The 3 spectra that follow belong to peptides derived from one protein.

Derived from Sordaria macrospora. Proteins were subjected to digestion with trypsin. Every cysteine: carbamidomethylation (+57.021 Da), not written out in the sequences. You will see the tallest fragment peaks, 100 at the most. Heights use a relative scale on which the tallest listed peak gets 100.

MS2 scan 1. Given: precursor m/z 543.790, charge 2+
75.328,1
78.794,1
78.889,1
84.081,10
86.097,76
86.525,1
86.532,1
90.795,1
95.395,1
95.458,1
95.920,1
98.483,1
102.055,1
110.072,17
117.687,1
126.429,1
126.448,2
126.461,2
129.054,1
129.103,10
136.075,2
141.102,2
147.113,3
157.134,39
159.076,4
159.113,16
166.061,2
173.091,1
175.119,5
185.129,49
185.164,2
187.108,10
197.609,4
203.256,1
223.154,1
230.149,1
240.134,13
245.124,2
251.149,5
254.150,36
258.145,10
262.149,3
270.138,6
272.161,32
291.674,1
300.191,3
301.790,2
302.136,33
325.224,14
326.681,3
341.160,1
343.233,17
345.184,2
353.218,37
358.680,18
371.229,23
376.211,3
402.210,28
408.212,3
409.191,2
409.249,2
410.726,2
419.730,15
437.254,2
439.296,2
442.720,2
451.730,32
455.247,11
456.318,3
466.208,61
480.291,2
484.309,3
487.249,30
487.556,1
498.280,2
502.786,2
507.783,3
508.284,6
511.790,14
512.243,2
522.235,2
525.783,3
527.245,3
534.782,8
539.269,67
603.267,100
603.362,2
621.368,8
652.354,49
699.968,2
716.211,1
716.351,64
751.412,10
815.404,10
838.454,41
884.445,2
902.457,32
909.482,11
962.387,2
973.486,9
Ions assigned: 86.097 imm L/I, 110.072 imm H, 157.134 a2, 159.076 int. AS, 159.113 int. SV-CO, 175.119 y1, 185.129 b2, 187.108 int. SV, 223.154 int. IH-CO, 240.134 int. ASV-H2O, 245.124 y2-NH3, 251.149 int. IH, 254.150 b3-H2O, 258.145 int. ASV, 262.149 y2, 270.138 y5-CH4SO 2+, 272.161 b3, 300.191 int. SVI, 302.136 y5 2+, 326.681 y6-CH4SO 2+, 343.233 a4, 353.218 b4-H2O, 358.680 y6 2+, 371.229 b4, 376.211 y7-CH4SO 2+, 402.210 y4-CH4SO, 408.212 y7 2+, 409.191 y3, 419.730 y8-CH4SO 2+, 437.254 int. SVIH, 442.720 y8-H2O 2+, 451.730 y8 2+, 455.247 y9-CH4SO 2+, 456.318 a5, 466.208 y4, 484.309 b5, 487.249 y9 2+, 511.790 p-CH4SO 2+, 534.782 p-H2O 2+, 539.269 y5-CH4SO, 603.267 y5, 603.362 b6-H2O, 621.368 b6, 652.354 y6-CH4SO, 716.351 y6, 838.454 y8-CH4SO, 884.445 y8-H2O, 902.457 y8, 973.486 y9
Proposed peptide: IASVIHGM[+15.9949]SR [99%]

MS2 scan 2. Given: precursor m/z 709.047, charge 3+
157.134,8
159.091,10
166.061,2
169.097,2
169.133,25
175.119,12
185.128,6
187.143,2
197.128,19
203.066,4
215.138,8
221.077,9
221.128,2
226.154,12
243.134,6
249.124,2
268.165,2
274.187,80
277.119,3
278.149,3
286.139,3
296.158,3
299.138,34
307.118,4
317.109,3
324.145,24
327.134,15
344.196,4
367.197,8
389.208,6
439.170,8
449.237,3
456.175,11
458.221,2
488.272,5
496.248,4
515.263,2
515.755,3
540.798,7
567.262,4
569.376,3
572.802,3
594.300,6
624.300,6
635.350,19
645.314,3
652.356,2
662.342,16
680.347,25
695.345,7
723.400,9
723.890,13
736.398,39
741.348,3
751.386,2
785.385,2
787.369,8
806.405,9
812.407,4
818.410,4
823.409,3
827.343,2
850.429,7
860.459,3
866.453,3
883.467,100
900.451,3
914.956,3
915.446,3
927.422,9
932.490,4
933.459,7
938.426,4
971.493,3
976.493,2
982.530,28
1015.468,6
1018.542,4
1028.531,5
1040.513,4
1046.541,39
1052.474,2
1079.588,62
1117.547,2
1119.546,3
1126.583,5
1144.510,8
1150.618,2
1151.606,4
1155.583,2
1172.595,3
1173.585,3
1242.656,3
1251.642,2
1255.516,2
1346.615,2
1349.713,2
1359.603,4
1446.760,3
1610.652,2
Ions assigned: 159.091 imm W, 169.097 int. AP, 169.133 int. PV-CO, 175.119 y1, 197.128 int. PV, 221.128 int. FT-CO, 249.124 int. FT, 268.165 int. APV, 274.187 y2, 278.149 int. PPT-H2O, 296.158 int. PPT, 324.145 b2, 344.196 int. PVF, 367.197 int. PPTA, 389.208 y3, 439.170 b3, 515.263 b9-NH3 2+, 567.262 b4, 635.350 y5, 652.356 a5, 662.342 b5-H2O, 680.347 b5, 723.400 y13 2+, 736.398 y6, 860.459 b15-NH3 2+, 866.453 y7-NH3, 883.467 y7, 982.530 y8, 1018.542 a9, 1028.531 b9-H2O, 1046.541 b9, 1079.588 y9, 1126.583 b10-NH3, 1150.618 y10, 1242.656 b11
Proposed peptide: WHDKIPPTAPVFTFVDVR [99%]

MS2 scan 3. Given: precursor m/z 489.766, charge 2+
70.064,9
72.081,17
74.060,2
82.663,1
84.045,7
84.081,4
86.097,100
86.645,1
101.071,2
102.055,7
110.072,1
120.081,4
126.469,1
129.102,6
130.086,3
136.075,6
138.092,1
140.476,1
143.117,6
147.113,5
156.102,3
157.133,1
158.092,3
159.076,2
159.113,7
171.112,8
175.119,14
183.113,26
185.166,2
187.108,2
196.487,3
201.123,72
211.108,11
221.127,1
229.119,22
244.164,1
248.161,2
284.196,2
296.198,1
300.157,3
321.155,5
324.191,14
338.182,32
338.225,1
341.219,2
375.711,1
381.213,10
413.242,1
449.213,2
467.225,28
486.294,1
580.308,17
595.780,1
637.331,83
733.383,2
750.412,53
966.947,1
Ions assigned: 72.081 imm V, 84.045 imm E-H2O, 86.097 imm L/I, 102.055 a1, 136.075 imm Y, 143.117 int. LG-CO, 158.092 y1-NH3, 171.112 int. LG, 175.119 y1, 201.123 a2, 211.108 b2-H2O, 229.119 b2, 284.196 int. LGL, 300.157 int. GLE, 321.155 y2-NH3, 324.191 b3-H2O, 338.182 y2, 375.711 y6 2+, 381.213 b4-H2O, 413.242 int. LGLE, 449.213 y3-H2O, 467.225 y3, 580.308 y4, 637.331 y5, 733.383 y6-NH3, 750.412 y6
Proposed peptide: EVLGLEYR [99%]

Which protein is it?
NAD-dependent epimerase/dehydratase domain-containing protein (SMACR_07303, A0A8S8ZPY3).

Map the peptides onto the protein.
WHDKIPPTAPVFTFVDVR (245-262), IASVIHGMSR (294-303), EVLGLEYR (347-354).

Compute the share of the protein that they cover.
Of 393 residues, they cover 36 (9%).